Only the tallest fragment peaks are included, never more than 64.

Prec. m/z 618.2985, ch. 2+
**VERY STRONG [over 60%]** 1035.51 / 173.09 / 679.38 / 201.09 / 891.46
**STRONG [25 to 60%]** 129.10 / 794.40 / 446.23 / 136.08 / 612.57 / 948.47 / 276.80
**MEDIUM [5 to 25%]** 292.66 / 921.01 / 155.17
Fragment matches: 136.08 = Y immonium; 173.09 = a2; 201.09 = b2; 446.23 = y7(2+); 679.38 = y5; 794.40 = y6; 891.46 = y7; 948.47 = y8; 1035.51 = y9
Interpretation: AESGPDLRYEV
Estimated confidence: 0.99
Mods: none | Chemical formula: C53H82N14O20 | Error: -0.4 ppm | Intensity explained: 76% | Bond coverage: 5 of 10 | Organism: Homo sapiens | Specificity: one end was not made by the enzyme

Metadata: Material from Homo sapiens was analysed. Immunoprecipitates digested by SP3 on magnetic beads with trypsin, then SCX desalting. Label-free nanoLC on a C18 column with a 130 min gradient, run on an Orbitrap Exploris 480 with DDA and HCD fragmentation. Protease used: trypsin. Mass spectrometer: Orbitrap Exploris 480. Fragmentation method: HCD.